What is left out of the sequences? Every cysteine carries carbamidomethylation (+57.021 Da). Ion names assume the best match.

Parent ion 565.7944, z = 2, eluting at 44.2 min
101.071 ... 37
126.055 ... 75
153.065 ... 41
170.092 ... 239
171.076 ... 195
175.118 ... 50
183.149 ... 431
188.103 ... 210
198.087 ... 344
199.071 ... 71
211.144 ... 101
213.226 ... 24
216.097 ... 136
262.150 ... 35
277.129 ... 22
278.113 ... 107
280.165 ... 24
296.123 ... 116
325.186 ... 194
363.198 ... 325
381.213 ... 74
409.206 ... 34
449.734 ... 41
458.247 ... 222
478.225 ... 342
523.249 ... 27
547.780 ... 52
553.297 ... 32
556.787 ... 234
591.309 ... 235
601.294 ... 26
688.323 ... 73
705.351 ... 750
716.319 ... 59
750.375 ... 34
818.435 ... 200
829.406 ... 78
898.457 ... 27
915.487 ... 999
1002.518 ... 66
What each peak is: 101.071 (a1+), 175.118 (y1+), 183.149 (PI-CO internal), 188.103 (a2+), 198.087 (b2-H2O+), 199.071 (b2-NH3+), 211.144 (PI internal), 216.097 (b2+), 262.150 (y2+), 296.123 (b3-NH3+), 325.186 (PIN internal), 363.198 (y3+), 409.206 (b4-NH3+), 449.734 (y8-NH3++), 458.247 (y8++), 478.225 (y4+), 523.249 (b5-NH3+), 553.297 (PINID internal), 556.787 (precursor-H2O++), 591.309 (y5+), 688.323 (y6-NH3+), 705.351 (y6+), 750.375 (b7-H2O+), 818.435 (y7+), 898.457 (y8-NH3+), 915.487 (y8+), 1002.518 (y9+)
Likeliest peptide: QSPINIDTSR [almost certain]
Molecular formula: C46H79N15O18; Intensity explained: 84%; Cleavages seen: 9 of 9; From protein: Alpha carbonic anhydrase 16 (CA16, A0A1B0Y5I0); Position in protein: 55-64; Taxon: Stylophora pistillata

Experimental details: The sample was prepared from Stylophora pistillata. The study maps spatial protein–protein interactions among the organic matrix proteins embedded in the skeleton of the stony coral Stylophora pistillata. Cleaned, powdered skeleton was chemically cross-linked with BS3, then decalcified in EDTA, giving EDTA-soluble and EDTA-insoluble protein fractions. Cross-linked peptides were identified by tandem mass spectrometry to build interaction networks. enzyme=trypsin. Instrument for these spectra: Q Exactive HF.